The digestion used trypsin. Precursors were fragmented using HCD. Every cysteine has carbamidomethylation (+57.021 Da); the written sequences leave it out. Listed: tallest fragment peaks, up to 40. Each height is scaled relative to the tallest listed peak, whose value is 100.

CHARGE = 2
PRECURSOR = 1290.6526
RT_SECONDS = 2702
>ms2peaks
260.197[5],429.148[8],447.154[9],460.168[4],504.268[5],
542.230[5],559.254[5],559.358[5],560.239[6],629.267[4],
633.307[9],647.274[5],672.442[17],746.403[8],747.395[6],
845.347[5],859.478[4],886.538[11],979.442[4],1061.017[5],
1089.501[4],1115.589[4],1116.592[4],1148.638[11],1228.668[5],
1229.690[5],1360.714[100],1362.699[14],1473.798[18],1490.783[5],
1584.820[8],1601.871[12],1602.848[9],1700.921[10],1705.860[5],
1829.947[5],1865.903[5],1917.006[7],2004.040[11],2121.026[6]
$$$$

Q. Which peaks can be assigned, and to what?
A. y12 1360.71; y13 1473.80; y6 672.44; y14 1601.87; y10 1148.64; y18 2004.04; y8 886.54; y15 1700.92; b4-NH3 447.15; y14-NH3 1584.82; y17 1917.01; b5-NH3 560.24; y5 559.36; b6-NH3 647.27; b5-H2O 559.25; b10-H2O 1089.50; b9 979.44

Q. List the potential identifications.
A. QSM[+15.9949]TLSSEVQIPDFDVDLGTILR (0.99)
Probably mixed in: EDNTPSACNTNFIQQIIEEDLK (2+), giving y2 260.20; b4 460.17; y4 504.27; y5 633.31; y7 859.48